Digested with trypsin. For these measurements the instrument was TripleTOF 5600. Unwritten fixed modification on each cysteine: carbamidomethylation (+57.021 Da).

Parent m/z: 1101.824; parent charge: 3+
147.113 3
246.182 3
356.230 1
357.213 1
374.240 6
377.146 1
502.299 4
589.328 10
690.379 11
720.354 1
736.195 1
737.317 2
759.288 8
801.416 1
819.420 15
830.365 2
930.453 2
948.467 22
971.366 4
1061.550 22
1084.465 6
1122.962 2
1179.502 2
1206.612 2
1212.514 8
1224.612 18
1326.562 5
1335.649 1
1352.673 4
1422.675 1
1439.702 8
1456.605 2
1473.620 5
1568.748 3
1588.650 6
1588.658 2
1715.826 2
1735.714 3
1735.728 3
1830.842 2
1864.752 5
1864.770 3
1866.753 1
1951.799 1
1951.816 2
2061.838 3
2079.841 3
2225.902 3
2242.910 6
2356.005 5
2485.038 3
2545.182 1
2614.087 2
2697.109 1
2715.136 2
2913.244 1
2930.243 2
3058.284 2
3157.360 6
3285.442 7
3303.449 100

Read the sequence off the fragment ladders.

Charge 3+ and m/z 1101.824 put the neutral mass of the precursor at 3302.450 Da.

y ladder, starting at 19.018 for water plus a proton, read from the C-terminus:
y1 147.113: +128.095 = K
y2 246.182: +99.069 = V
y3 374.240: +128.058 = Q
y4 502.299: +128.059 = Q
y5 589.328: +87.029 = S
y6 690.379: +101.051 = T
y7 819.420: +129.041 = E
y8 948.467: +129.047 = E
y9 1061.550: +113.083 = L/I
y10 1224.612: +163.062 = Y
y11 1352.673: +128.061 = Q
y12 1439.702: +87.029 = S
y13 1568.748: +129.046 = E
y14 1715.826: +147.078 = F
y15 1830.842: +115.016 = D
y(n) 2545.182: +714.340 = an open gap
Intact peptide (MH+) less the final y ion: 758.28 = an open gap

b ladder, starting at 1.007 for a proton, read from the N-terminus:
b(n) 759.288: +758.281 = an open gap
b(n) 971.366: +212.078 = maybe D + P; order not shown
b(n) 1084.465: +113.099 = L/I
b(n) 1212.514: +128.049 = Q
b(n) 1326.562: +114.048 = N
b(n) 1473.620: +147.058 = F
b(n) 1588.650: +115.030 = D
b(n) 1735.714: +147.064 = F
b(n) 1864.770: +129.056 = E
b(n) 1951.799: +87.029 = S
b(n) 2079.841: +128.042 = Q
b(n) 2242.910: +163.069 = Y
b(n) 2356.005: +113.095 = L/I
b(n) 2485.038: +129.033 = E
b(n) 2614.087: +129.049 = E
b(n) 2715.136: +101.049 = T
b(n) 2930.243: +215.107 = maybe K + S, or N + T, or Q + S; order not shown
b(n) 3058.284: +128.041 = Q
b(n) 3157.360: +99.076 = V
Interval from the last b ion to the full peptide (MH+ less H2O): 128.09 = K

Sequence with mass gaps: <758.281><212.078>LQNFDFESQYLEETSQQVK. L stands for leucine or isoleucine, which have the same mass.

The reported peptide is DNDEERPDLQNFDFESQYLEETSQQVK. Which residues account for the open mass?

Gap 758.281 -> DNDEER (758.283)
Gap 212.078 -> PD (212.080)
Peptide mass: 3302.449 Da (calculated).

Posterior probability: 0.99
Marked peaks:
m/z 147.11: y1
m/z 246.18: y2
m/z 374.24: y3
m/z 502.30: y4
m/z 589.33: y5
m/z 690.38: y6
m/z 819.42: y7
m/z 948.47: y8
m/z 1061.55: y9
m/z 1224.61: y10
m/z 1352.67: y11
m/z 1439.70: y12
m/z 720.35: y12++
m/z 1568.75: y13
m/z 1715.83: y14
m/z 1830.84: y15
m/z 2545.18: y21
m/z 759.29: b6
m/z 971.37: b8
m/z 1084.47: b9
m/z 1212.51: b10
m/z 1326.56: b11
m/z 1473.62: b12
m/z 737.32: b12++
m/z 1588.65: b13
m/z 1735.71: b14
m/z 1864.77: b15
m/z 1951.80: b16
m/z 2079.84: b17
m/z 2242.91: b18
m/z 2356.01: b19
m/z 2485.04: b20
m/z 2614.09: b21
m/z 2715.14: b22
m/z 2930.24: b24
m/z 3058.28: b25
m/z 3157.36: b26
m/z 356.23: y3-H2O
m/z 357.21: y3-NH3
m/z 801.42: y7-H2O
m/z 930.45: y8-H2O
m/z 1206.61: y10-H2O
m/z 1335.65: y11-NH3
m/z 1422.68: y12-NH3
m/z 1456.61: b12-NH3
m/z 2061.84: b17-H2O
m/z 2225.90: b18-NH3
m/z 2697.11: b22-H2O
m/z 3303.45: prec
m/z 377.15: internal NFD